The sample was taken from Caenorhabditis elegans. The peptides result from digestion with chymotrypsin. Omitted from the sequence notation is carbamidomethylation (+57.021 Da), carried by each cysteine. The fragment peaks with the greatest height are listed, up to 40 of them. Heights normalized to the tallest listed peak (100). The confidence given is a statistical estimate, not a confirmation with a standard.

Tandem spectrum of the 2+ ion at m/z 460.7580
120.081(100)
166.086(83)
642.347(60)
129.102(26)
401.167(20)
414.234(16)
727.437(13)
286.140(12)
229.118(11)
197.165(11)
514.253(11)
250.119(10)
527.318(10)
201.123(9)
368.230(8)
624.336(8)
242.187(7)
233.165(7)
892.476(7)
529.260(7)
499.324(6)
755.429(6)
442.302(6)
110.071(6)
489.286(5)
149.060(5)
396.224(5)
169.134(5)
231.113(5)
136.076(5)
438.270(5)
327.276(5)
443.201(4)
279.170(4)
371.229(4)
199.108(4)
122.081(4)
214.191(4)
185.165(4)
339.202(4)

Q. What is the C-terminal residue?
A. F, phenylalanine.

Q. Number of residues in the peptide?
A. Residues: 8.

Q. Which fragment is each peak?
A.
mz,ion
120.081,imm. F
166.086,y1
642.347,b6
401.167,int GDID
414.234,b4
727.437,a7
286.140,int IGD
229.118,int DI
527.318,b5
201.123,int DI-CO
624.336,b6-H2O
242.187,b2
499.324,a5
755.429,b7
396.224,b4-H2O
279.170,y2
199.108,b4-NH3++
214.191,a2

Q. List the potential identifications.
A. KIGDIDIF
Confidence in the match: 0.99
Other possibilities: nothing close

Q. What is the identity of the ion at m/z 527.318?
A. The annotation at m/z 527.318 is b5, which stands for the first 5 residues (KIGDI), charge 1+.

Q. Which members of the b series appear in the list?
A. b2, b4, b5, b6 and b7.

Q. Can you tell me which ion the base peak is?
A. m/z 120.081 is identified as imm. F, representing the immonium ion of phenylalanine.